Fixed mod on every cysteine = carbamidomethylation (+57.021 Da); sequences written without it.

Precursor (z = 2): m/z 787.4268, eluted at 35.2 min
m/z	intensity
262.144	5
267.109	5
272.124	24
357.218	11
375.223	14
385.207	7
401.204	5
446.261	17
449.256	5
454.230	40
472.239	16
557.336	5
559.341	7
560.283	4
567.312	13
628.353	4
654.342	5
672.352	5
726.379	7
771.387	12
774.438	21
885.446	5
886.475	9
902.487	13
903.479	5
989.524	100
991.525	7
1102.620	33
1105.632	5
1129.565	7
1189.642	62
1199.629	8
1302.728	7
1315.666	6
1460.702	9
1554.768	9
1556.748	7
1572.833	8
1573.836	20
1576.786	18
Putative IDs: {"AAEISISQSQLALDK": "99%"}
Modifications: none | Formula: C67H116N18O25 | Theoretical neutral mass: 1572.8359 Da | Precursor mass error: +2.0 ppm | Share of listed intensity explained: 76% | Bonds covered: 10 of 14
Explained peaks: 262.144 = y2+, 375.223 = y3+, 446.261 = y4+, 559.341 = y5+, 774.438 = y7+, 902.487 = y8+, 989.524 = y9+, 1102.620 = y10+, 1189.642 = y11+, 1302.728 = y12+, 272.124 = b3+, 385.207 = b4+, 472.239 = b5+, 672.352 = b7+, 1199.629 = b12+, 357.218 = y3-H2O+, 454.230 = b5-H2O+, 567.312 = b6-H2O+, 654.342 = b7-H2O+, 1573.836 = prec+, 401.204 = internal AEIS

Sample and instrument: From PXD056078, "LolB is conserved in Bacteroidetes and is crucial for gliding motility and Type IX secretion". This sample is of Flavobacterium johnsoniae origin. The digesting enzyme was trypsin. MS/MS acquired on timsTOF Pro.